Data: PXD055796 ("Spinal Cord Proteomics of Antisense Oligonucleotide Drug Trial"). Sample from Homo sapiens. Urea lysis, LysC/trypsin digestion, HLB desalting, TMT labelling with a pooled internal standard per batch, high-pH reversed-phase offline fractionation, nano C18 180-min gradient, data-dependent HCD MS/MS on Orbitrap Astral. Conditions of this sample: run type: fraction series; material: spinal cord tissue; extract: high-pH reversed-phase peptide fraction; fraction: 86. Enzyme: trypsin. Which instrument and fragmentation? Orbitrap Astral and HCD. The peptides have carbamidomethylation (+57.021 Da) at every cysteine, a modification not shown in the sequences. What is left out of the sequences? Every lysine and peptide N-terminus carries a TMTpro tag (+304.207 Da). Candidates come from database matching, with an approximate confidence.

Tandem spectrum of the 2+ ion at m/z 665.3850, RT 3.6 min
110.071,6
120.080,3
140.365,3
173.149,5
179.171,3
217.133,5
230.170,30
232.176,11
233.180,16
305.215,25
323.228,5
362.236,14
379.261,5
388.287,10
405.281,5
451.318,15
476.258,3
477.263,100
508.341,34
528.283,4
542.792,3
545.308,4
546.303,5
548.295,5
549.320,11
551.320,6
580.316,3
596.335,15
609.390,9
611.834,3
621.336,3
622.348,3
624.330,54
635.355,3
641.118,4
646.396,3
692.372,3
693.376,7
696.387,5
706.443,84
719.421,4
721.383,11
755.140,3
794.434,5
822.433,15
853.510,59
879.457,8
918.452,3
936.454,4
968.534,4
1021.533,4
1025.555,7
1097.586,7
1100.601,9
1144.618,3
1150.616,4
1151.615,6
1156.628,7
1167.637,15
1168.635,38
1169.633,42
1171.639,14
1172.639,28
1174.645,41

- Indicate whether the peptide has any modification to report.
  Negative.

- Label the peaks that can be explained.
  m/z 451.318: y1 +K
m/z 508.341: y2 +G
m/z 609.390: y3 +T
m/z 706.443: y4 +P
m/z 853.510: y5 +F
m/z 968.534: y6 +D
m/z 362.236: b1 +G
m/z 477.263: b2 +D
m/z 624.330: b3 +F
m/z 721.383: b4 +P
m/z 822.433: b5 +T
m/z 879.457: b6 +G
m/z 476.258: y6-NH3^2+
m/z 596.335: a3
m/z 794.434: a5
m/z 120.080: imm(F)
m/z 305.215: whole tag

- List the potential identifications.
  #1 GDFPTGK | very strong, 99%

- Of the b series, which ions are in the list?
  b1, b2, b3, b4, b5 and b6.

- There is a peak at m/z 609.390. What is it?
  For m/z 609.390, the assignment is y3: the last 3 residues (TGK), charge 1+.

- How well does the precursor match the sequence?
  The computed m/z is 665.3865; the error is therefore -2.3 ppm.

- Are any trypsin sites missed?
  No.